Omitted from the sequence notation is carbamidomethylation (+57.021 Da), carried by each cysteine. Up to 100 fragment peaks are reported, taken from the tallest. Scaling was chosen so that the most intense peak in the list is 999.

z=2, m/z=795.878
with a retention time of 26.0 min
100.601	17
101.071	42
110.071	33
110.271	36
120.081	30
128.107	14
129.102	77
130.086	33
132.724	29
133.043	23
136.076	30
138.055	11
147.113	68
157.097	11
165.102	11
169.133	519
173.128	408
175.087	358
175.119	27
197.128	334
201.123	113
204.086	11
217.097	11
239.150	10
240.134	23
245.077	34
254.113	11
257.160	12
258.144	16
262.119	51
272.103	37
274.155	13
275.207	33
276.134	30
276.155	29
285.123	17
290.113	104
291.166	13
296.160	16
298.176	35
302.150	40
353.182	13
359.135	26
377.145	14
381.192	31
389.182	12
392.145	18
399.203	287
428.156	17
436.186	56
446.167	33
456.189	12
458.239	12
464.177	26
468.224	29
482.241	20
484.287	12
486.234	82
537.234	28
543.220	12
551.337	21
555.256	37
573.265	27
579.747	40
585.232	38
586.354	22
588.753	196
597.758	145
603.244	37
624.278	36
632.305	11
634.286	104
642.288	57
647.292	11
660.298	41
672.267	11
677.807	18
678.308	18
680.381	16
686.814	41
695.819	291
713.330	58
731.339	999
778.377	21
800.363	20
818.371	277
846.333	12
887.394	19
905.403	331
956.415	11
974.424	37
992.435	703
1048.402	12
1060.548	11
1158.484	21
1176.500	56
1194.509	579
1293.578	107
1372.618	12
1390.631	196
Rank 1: TVPVW[Oxidation]SSSPPTCEK - high, 90%
Molecular formula: C69H107N17O24S | Calculated monoisotopic mass: 1589.7396 Da | Bonds covered: 12 of 13 | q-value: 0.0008 | Neutral mass: 1589.741 Da | Order taken from the database: T1-V2
Fragment annotation: y(6) (731.339), y(9) (992.435), y(10) (1194.509), internal-VP-CO (169.133), a(2) (173.128), internal-VP (197.128), y(8) (905.403), y(12)^2 (695.819), internal-PVW[Oxidation] (399.203), y(7) (818.371), y(10)-H2O^2 (588.753), y(12) (1390.631), y(10)^2 (597.758), b(2) (201.123), y(11) (1293.578), internal-W[Oxidation]S (290.113), y(5) (634.286), internal-PVW[Oxidation]S (486.234), y(1)-H2O (129.102), y(1) (147.113), y(6)-H2O (713.330), y(3) (436.186), y(10)-H2O (1176.500), internal-W[Oxidation]S-CO (262.119), y(12)-H2O^2 (686.814), internal-PVW[Oxidation]SSS (660.298), internal-VW[Oxidation] (302.150), internal-PPTCE (585.232), internal-W[Oxidation]S-H2O (272.103), y(9)-H2O (974.424), b(3) (298.176), y(1)-NH3 (130.086), y(2) (276.155), y(4) (537.234), internal-PVW[Oxidation]SS (573.265), internal-W[Oxidation]SSS (464.177), internal-PTC (359.135), imm. C(cam) (133.043), y(7)-H2O (800.363), y(8)-H2O (887.394), internal-PPT (296.160), y(2)-H2O (258.144), internal-W[Oxidation]SS (377.145), internal-VW[Oxidation]-CO (274.155), internal-VW[Oxidation]S (389.182), y(12)-H2O (1372.618), internal-PPTC (456.189), y(11)^2 (647.292)

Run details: The specimen is from Mus musculus. Conditions of this sample: material: blood plasma. Protease used: trypsin. The peptide ions were fragmented by HCD.